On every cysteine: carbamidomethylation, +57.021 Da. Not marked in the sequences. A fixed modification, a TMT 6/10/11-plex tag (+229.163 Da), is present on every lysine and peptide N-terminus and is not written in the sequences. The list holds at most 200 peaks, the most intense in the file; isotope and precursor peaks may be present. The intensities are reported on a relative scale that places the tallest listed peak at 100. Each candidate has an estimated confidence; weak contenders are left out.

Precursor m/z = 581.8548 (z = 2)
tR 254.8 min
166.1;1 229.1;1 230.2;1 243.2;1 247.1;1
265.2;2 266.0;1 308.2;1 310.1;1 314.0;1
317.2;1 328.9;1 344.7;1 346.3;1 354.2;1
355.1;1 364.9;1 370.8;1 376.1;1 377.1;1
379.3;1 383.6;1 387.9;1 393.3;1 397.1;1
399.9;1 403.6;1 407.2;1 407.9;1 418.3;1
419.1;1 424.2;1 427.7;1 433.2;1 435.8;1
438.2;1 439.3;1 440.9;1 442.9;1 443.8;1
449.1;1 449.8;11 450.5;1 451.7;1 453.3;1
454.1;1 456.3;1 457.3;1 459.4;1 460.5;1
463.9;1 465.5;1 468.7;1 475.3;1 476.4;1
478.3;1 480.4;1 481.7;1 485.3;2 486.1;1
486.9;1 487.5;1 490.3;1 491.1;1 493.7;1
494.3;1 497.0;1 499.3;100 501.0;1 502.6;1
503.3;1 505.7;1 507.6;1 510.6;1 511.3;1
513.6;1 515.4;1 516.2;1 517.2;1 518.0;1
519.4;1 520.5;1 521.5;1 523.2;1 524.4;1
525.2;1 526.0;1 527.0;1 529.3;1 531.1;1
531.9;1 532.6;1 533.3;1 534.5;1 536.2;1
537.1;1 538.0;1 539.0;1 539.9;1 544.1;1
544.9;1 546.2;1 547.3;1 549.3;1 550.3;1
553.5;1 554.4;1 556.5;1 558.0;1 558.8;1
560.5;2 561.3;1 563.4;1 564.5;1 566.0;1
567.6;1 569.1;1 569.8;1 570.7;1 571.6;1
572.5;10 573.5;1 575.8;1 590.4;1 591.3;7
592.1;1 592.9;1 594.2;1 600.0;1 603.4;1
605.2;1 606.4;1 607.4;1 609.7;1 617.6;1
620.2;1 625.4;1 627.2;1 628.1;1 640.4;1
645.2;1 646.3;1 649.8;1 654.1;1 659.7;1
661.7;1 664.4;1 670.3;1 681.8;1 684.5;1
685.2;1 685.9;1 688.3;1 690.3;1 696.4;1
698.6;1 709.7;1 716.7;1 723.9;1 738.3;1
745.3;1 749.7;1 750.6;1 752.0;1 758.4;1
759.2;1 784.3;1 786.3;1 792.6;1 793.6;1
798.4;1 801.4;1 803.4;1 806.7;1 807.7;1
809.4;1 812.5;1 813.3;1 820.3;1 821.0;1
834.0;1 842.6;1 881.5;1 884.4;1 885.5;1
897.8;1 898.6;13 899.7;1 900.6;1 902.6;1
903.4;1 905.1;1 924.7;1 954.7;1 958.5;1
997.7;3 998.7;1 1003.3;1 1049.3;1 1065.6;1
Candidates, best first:
1. FTLPPLVF (highly likely)
Monoisotopic mass: 1161.7001 Da
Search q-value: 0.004
Protein match: Vacuolar protein sorting-associated protein 35 (Vps35, A0A8I6AI89)
Observed mass: 1161.695 Da
Stretches of unproven order: F1-L3, P4-L6
Labelled peaks: y2 265.2; y5 572.5; y5 13C 573.5; b3 591.3; b6 898.6; b6 13C 899.7; b7 997.7; b7 13C 998.7

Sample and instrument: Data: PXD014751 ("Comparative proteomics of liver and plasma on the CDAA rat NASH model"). Species of origin: Rattus norvegicus. Recorded for this sample: strain: Han Wistar (RjHan:WI); time: 12 weeks on diet; diet: CDAA and CSAA animals mixed in one TMT plex. Proteins were subjected to digestion with trypsin. Peptides were fragmented with CID and the spectra were recorded on Orbitrap Fusion Lumos. MS2 resolution: low (0.5 m/z tolerance).